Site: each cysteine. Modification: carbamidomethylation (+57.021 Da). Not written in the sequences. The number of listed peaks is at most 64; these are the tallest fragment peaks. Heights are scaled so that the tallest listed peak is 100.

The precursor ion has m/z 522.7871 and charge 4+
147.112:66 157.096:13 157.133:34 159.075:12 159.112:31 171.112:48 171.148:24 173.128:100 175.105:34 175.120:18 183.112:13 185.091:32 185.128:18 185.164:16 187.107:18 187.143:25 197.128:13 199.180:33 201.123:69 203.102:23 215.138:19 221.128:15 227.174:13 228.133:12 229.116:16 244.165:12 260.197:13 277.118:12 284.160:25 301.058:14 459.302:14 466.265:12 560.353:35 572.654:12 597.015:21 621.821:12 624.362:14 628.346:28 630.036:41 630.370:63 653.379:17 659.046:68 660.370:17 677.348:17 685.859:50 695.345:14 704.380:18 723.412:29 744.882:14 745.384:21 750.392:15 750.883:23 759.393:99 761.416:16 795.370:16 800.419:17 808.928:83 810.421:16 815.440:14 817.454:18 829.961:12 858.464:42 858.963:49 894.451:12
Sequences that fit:
1) GITTVVFDRGGYVYTGRVK: very strong
Modifications: none
Calculated mass: 2087.1164 Da
Explained intensity: 36%
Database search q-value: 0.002
Ion assignments: y1 147.112, y4 459.302, y5 560.353, y6 723.412, y11++ 628.346, y12++ 685.859, y13++ 759.393, y14++ 808.928, y15++ 858.464, b2 171.112, y12-NH3++ 677.348, y13-H2O++ 750.392, y13-NH3++ 750.883, y14-NH3++ 800.419, a3 244.165, y15++ iso1 858.963

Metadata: Protease: trypsin. Instrument used: Q Exactive Plus. Fragmentation used: HCD.